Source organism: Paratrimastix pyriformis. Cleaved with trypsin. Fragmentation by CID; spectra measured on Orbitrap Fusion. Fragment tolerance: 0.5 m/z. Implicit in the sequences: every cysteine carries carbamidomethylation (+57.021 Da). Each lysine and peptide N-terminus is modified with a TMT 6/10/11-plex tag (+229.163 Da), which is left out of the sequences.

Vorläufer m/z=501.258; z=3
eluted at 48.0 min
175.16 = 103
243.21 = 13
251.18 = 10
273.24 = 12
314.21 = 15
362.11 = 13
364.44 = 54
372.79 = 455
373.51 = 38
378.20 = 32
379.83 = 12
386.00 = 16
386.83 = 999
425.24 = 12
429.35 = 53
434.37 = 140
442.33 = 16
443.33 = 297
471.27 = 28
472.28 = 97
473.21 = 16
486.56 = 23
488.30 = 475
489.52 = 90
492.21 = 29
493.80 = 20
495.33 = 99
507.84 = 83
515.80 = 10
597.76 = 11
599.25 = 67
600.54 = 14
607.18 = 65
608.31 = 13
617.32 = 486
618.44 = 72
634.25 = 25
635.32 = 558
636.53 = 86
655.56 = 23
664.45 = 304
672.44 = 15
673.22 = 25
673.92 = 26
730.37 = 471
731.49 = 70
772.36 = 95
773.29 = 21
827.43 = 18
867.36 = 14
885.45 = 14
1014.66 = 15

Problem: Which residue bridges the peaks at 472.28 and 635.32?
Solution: Gap: 163.04 | Match: tyrosine (Y) | Residue mass: 163.06

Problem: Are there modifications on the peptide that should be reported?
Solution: No, none.

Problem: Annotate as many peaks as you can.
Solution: 175.16 -> y1 +R; 488.30 -> y4 +PTD; 617.32 -> y5 +E; 730.37 -> y6 +I; 472.28 -> b3 +GAN; 635.32 -> b4 +Y; 772.36 -> b5 +H; 386.83 -> b5++; 885.45 -> b6 +I; 443.33 -> b6++; 507.84 -> b7++ +E; 664.45 -> b10++ +PTD; 471.27 -> y4-NH3; 655.56 -> b10-H2O++; 434.37 -> y7++ or b6-H2O++; 495.33 -> precursor-H2O+++; 473.21 -> b3 M+1; 618.44 -> y5 M+1; 731.49 -> y6 M+1; 773.29 -> b5 M+1

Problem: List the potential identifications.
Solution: GANYHIEPTDR, 0.99

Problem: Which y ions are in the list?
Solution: y1, y4, y5 and y6.